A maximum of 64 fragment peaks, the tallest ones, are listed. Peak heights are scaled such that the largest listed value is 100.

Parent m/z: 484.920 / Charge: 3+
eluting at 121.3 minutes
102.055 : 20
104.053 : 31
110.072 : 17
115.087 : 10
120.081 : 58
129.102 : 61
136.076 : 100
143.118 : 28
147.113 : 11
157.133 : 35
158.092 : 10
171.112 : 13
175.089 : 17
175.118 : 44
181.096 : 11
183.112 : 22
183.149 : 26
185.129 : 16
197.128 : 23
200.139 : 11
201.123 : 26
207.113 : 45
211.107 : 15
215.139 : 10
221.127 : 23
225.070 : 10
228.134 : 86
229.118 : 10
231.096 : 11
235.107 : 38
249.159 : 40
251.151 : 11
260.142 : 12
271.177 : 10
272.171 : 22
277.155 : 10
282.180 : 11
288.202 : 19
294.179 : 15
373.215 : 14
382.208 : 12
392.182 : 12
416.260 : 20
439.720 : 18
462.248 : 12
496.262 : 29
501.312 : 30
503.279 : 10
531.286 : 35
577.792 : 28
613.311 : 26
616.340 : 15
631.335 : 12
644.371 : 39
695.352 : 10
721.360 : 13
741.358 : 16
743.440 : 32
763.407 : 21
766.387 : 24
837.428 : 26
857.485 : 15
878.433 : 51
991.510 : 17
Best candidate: GGLAYLDFDKTPR
Probability correct: 99%
Modified residues: none | Elemental formula: C66H101N17O20 | Matched intensity: 57% | Bonds covered: 10 of 12
Peak identities:
mz,ion
120.081,imm F
136.076,imm Y
143.118,int(GL-CO)
157.133,int(LA-CO)
158.092,y1-NH3
171.112,int(GL)
175.118,y1
185.129,int(LA)
200.139,a3
201.123,int(LD-CO)
207.113,int(AY-CO)
228.134,b3
229.118,int(LD)
235.107,int(AY)
249.159,int(YL-CO)
272.171,y2
277.155,int(YL)
373.215,y3
382.208,y6++
392.182,int(YLD)
439.720,y7++
496.262,y8++
501.312,y4
577.792,y9++
613.311,y10++
616.340,y5
763.407,y6
878.433,y7
991.510,y8

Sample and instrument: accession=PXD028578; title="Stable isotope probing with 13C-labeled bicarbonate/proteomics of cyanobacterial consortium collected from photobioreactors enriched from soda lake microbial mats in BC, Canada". Sample species: Phormidium sp. OSCR. Sample conditions: material: cell pellet; treatment: 13C-bicarbonate (2% 13C); setting: stirred photobioreactor, 16:8 h light:dark. enzyme=trypsin. These are HCD spectra acquired on Q Exactive.